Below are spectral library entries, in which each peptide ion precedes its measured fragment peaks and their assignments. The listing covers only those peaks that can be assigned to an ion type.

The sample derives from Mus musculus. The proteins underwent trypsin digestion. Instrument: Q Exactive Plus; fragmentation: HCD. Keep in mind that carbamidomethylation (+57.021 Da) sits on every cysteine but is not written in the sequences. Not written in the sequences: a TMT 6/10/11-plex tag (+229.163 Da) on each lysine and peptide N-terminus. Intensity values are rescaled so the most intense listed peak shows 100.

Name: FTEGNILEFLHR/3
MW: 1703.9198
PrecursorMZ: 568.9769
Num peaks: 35
102.055 9 immonium E
110.071 42 immonium H
120.080 26 immonium F
158.092 7 y1-NH3+
172.071 10 int. GN
175.118 53 y1+
215.138 8 int. LE-CO
230.169 31 intact tag
243.133 9 int. LE
251.149 7 int. LH
295.150 18 y2-NH3+
312.176 19 y2+
342.183 5 y5-H2O++
349.242 5 a1+
377.237 17 b1+
390.200 4 int. LEF
408.233 7 y3-NH3+
425.259 16 y3+
460.273 7 b2-H2O+
478.284 19 b2+
555.302 3 y4-NH3+
572.327 36 y4+
579.330 4 a3+
607.326 29 b3+
646.338 4 b4-H2O+
664.347 42 b4+
683.359 8 y5-H2O+
684.348 5 y5-NH3+
701.369 48 y5+
750.394 28 a5+
778.388 100 b5+
814.452 32 y6+
863.476 7 a6+
891.472 15 b6+
927.533 3 y7+
Assignment confidence: firm

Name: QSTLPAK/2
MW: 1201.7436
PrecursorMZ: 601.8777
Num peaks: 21
230.169 100 intact tag
330.232 18 a1+
358.227 36 b1+
376.274 34 y1+
417.264 7 a2+
427.248 3 b2-H2O+
445.260 16 b2+
447.312 7 y2+
518.312 8 a3+
528.297 7 b3-H2O+
544.364 85 y3+
546.307 35 b3+
592.873 4 precursor-H2O++
593.368 9 precursor-NH3++
631.396 11 a4+
641.381 5 b4-H2O+
657.445 10 y4+
659.390 35 b4+
758.495 9 y5+
827.478 4 b6+
845.530 15 y6+
Assignment confidence: firm

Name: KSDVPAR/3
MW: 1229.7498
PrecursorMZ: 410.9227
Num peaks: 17
112.087 4 immonium R-NH3
141.102 2 int. PA-CO
158.092 7 y1-NH3+
169.097 3 int. PA
172.108 1 y3++
175.118 42 y1+
229.129 2 y2-NH3+
230.169 32 intact tag
326.181 13 y3-NH3+
343.209 9 y3+
395.246 100 b3++
425.250 2 y4-NH3+
442.276 38 y4+
444.780 29 b4++
493.308 8 b5++
528.825 7 b6++
644.334 2 y6+
Assignment confidence: firm